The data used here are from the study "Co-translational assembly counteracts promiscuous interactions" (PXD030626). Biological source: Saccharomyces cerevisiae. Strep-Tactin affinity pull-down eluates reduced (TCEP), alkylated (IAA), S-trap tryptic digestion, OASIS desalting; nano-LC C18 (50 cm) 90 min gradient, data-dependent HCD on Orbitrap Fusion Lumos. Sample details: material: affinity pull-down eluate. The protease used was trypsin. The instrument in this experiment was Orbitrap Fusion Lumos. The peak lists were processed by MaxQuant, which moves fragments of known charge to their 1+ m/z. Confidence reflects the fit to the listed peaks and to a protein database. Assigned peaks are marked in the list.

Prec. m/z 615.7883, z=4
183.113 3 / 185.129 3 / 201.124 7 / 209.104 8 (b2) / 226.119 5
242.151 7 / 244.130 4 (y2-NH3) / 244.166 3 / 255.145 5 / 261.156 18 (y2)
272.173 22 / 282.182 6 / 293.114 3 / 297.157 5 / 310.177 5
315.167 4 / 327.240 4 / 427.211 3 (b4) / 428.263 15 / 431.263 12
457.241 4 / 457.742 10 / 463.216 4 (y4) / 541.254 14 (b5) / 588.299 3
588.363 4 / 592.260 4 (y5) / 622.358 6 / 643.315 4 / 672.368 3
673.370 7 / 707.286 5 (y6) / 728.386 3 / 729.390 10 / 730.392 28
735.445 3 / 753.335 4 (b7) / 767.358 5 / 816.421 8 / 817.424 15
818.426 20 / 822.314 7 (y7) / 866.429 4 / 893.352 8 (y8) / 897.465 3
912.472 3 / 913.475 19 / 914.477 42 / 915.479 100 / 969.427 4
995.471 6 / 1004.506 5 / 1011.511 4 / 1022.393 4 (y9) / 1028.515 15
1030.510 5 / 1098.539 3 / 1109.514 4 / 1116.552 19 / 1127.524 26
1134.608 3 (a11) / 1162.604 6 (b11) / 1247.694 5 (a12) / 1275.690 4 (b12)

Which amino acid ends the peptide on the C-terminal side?
K (lysine).

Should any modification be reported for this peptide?
The answer is no.

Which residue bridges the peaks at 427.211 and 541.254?
The gap equals 114.043 and corresponds to asparagine (N), which has a residue mass of 114.043.

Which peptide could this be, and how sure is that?
HAFANPDKPALIYEADDESDNK (confidence 99%)

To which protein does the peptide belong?
Acetyl-coenzyme A synthetase 2 (ACS2, P52910), residues 100 to 121.

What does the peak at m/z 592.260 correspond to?
The ion observed at m/z 592.260 is y5. It represents the last 5 residues (ESDNK), charge 1+.